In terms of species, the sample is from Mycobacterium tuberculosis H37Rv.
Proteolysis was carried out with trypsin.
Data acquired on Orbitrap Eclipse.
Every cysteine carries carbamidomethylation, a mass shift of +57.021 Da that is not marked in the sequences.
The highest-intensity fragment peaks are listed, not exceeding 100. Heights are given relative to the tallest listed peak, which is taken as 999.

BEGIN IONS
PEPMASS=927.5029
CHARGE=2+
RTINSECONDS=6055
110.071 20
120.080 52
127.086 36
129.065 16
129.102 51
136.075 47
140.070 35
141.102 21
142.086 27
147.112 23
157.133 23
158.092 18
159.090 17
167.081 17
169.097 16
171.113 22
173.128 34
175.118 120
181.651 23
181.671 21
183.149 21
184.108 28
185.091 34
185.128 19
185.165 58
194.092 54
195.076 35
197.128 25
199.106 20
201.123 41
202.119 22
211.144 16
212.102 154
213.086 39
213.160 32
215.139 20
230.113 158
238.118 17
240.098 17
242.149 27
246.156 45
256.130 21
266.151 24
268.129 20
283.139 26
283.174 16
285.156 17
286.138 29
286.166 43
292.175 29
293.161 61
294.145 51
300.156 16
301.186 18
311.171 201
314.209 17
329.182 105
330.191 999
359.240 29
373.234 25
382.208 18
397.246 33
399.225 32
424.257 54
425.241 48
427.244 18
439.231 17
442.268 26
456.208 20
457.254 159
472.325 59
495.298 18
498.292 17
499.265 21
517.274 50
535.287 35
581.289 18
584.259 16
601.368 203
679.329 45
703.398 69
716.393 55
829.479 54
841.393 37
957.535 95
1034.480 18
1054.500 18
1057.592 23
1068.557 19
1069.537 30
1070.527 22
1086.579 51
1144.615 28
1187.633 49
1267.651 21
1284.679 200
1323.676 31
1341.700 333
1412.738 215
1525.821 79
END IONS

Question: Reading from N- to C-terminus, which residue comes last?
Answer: Residue: arginine (R).

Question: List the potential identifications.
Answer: QTVIAGPTEQIDELIAR
Confidence: almost certain, 99%

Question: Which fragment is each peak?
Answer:
m/z 129.065: int(AG)
m/z 157.133: int(IA-CO)
m/z 158.092: y1-NH3
m/z 171.113: int(PT-CO)
m/z 173.128: int(TV-CO)
m/z 175.118: y1
m/z 185.128: int(IA)
m/z 185.165: int(VI-CO)
m/z 199.106: int(PT)
m/z 201.123: int(TV)
m/z 202.119: a2
m/z 212.102: b2-H2O
m/z 213.086: b2-NH3
m/z 213.160: int(VI)
m/z 230.113: b2
m/z 238.118: int(GPT-H2O)
m/z 242.149: int(QI)
m/z 246.156: y2
m/z 256.130: int(GPT)
m/z 301.186: a3
m/z 311.171: b3-H2O
m/z 314.209: int(TVI)
m/z 329.182: b3
m/z 359.240: y3
m/z 424.257: b4-H2O
m/z 425.241: b4-NH3
m/z 442.268: b4
m/z 456.208: int(PTEQ)
m/z 472.325: y4
m/z 601.368: y5
m/z 716.393: y6
m/z 829.479: y7
m/z 957.535: y8
m/z 1086.579: y9
m/z 1187.633: y10
m/z 1267.651: y11-NH3
m/z 1284.679: y11
m/z 1341.700: y12
m/z 1412.738: y13
m/z 1525.821: y14

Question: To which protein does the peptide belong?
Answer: Phenolphthiocerol/phthiocerol polyketide synthase subunit A (ppsA, P9WQE7), residues 788 to 804 (shared; other genes: 1).